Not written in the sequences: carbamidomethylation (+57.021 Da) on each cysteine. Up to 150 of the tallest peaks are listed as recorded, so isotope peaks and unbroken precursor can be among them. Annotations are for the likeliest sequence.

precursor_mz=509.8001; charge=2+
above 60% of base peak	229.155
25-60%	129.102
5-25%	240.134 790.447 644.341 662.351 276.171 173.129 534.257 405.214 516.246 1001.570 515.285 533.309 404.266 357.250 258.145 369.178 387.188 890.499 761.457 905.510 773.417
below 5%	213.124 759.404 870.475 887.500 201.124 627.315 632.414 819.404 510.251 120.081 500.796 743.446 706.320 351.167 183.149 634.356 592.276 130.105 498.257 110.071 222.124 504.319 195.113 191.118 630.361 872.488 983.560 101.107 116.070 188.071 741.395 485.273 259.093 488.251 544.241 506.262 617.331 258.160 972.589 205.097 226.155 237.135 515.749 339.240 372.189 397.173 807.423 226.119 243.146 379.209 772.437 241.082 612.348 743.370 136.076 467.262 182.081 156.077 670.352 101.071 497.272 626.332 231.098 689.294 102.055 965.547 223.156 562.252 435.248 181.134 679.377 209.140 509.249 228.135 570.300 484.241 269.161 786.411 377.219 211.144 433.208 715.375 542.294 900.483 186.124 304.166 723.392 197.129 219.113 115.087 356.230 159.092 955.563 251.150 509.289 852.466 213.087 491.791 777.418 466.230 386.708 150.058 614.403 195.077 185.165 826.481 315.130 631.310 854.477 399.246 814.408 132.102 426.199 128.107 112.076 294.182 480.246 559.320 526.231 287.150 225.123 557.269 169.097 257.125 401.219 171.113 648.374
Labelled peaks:
mz,ion
132.102,y1
229.155,y2
357.250,y3
504.319,y4
632.414,y5
761.457,y6
890.499,y7
258.145,b2
387.188,b3
515.285,b4
662.351,b5
790.447,b6
887.500,b7
211.144,y2-H2O
339.240,y3-H2O
743.446,y6-H2O
872.488,y7-H2O
240.134,b2-H2O
369.178,b3-H2O
497.272,b4-H2O
498.257,b4-NH3
644.341,b5-H2O
772.437,b6-H2O
773.417,b6-NH3
870.475,b7-NH3
435.248,b7-H2O^2+
101.107,a1
634.356,a5
500.796,precursor-H2O^2+
226.155,internal KP
231.098,internal EE-CO
241.082,internal EE-H2O
259.093,internal EE
276.171,internal KF
404.266,internal KFK
405.214,internal EKF
533.309,internal EKFK
534.257,internal EEKF
102.055,imm. E
120.081,imm. F
Likeliest peptide: KEEKFKPL
Match confidence: 0.99
PTMs: none
Calculated monoisotopic mass: 1017.5859 Da
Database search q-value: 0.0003
Protein: rRNA 2'-O-methyltransferase fibrillarin (fib-1, Q22053)
Organism: Caenorhabditis elegans
Residues whose order the peaks leave open: none

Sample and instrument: The sample comes from Caenorhabditis elegans. Recorded for this sample: strain: syp-4::ha(ie29); gfp::cosa-1(meIs8); genotype: HA-tagged SYP-4, GFP-tagged COSA-1; material: meiotic nuclei from germline; time: young adult (48 hours after L1); medium: peptone-enriched nematode growth medium with E. coli OP50; treatment: bait: anti-HA antibody (SYP-4::HA); extract: anti-HA immunoprecipitation, in-gel digestion. The peptides result from digestion with chymotrypsin.